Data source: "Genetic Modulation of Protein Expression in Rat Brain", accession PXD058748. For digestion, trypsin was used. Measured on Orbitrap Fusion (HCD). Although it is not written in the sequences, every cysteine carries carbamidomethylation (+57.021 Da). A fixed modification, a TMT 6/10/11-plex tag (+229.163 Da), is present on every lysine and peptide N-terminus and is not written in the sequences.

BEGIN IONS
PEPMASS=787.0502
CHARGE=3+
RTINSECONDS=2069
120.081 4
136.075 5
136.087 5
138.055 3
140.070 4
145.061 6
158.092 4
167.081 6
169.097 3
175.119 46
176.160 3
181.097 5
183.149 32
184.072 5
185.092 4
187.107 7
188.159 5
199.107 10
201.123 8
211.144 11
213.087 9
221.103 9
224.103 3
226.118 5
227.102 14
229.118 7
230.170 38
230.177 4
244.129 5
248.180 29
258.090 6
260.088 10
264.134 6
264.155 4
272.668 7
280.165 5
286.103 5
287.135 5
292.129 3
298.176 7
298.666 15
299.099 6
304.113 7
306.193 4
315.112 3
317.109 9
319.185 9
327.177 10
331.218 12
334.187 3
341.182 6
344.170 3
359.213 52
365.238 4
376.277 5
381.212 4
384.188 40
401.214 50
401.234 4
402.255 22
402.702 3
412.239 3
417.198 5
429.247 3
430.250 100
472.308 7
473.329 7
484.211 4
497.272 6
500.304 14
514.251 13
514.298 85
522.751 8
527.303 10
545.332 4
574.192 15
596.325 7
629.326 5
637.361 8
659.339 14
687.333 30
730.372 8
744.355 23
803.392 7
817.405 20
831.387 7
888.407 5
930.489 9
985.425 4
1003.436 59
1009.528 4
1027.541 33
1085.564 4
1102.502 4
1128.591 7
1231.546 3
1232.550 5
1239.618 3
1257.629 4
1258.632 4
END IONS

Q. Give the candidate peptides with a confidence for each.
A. EAPCGSGDVETPLSTDIPER [0.99]

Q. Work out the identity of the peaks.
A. 175.119 -> y1 +R, 401.214 -> y3 +PE, 514.298 -> y4 +I, 629.326 -> y5 +D, 730.372 -> y6 +T, 817.405 -> y7 +S, 930.489 -> y8 +L, 1027.541 -> y9 +P, 1128.591 -> y10 +T, 1257.629 -> y11 +E, 359.213 -> b1 +E, 430.250 -> b2 +A, 527.303 -> b3 +P, 687.333 -> b4 +C, 744.355 -> b5 +G, 831.387 -> b6 +S, 888.407 -> b7 +G, 1003.436 -> b8 +D, 1102.502 -> b9 +V, 1231.546 -> b10 +E, 158.092 -> y1-NH3, 287.135 -> y2-NH3, 384.188 -> y3-NH3, 497.272 -> y4-NH3, 1009.528 -> y9-H2O, 1239.618 -> y11-H2O, 412.239 -> b2-H2O, 985.425 -> b8-H2O, 331.218 -> a1, 402.255 -> a2, 659.339 -> a4, 803.392 -> a6, 145.061 -> internal GS, 169.097 -> internal AP, 181.097 -> internal TP-H2O, 183.149 -> internal PL-CO, 199.107 -> internal TP, 201.123 -> internal LS, 211.144 -> internal PL, 227.102 -> internal PE, 229.118 -> internal VE, 258.090 -> internal PC, 260.088 -> internal SGD, 280.165 -> internal PLS-H2O, 286.103 -> internal STD-H2O, 298.176 -> internal PLS, 304.113 -> internal STD, 315.112 -> internal PCG, 317.109 -> internal GSGD, 417.198 -> internal LSTD, 514.251 -> internal PLSTD, 574.192 -> internal PCGSGD, 230.170 -> tag ion, 1258.632 -> y11 13C

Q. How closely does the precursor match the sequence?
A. The mass error is +3.2 ppm, as the calculated m/z is 787.0477.

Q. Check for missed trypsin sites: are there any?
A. None present.

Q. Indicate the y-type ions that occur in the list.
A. y1, y3, y4, y5, y6, y7, y8, y9, y10 and y11.